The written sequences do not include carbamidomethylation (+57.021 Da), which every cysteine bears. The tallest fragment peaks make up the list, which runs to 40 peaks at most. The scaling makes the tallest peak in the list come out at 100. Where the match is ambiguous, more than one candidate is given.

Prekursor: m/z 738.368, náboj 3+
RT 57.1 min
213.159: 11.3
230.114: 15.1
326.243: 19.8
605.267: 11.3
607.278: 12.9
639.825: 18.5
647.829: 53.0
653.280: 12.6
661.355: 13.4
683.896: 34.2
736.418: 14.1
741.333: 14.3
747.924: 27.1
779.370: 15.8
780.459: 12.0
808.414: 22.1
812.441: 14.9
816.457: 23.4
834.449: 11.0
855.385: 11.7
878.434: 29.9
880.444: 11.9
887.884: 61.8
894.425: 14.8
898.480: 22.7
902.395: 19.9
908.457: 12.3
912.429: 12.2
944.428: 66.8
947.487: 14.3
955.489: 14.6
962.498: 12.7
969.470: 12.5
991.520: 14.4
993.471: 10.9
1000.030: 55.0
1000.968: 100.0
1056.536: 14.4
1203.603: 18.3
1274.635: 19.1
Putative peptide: VLLLNN(+0.98)QHLGM(+15.99)VMQWEDR (prob. 20%); else VLLLN(+0.98)NQHLGM(+15.99)VMQWEDR (prob. 15%); else VLLLNN(+0.98)QHLGMVM(+15.99)QWEDR (prob. 15%)
Measured neutral mass: 2212.082 Da
Peak labels for the first candidate: y16++ 1000.968 | y15++ 944.428 | y14++ 887.884 | b3+ 326.243 | y15-CH4SO++ 912.429 | b2+ 213.159 | y4+ 605.267

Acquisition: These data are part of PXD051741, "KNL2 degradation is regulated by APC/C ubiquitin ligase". Organism: Arabidopsis thaliana. Conditions of this sample: extract: IgG bead affinity purification, in-gel tryptic digest. Peptides were generated by digestion with trypsin. The mass spectrometer was maXis.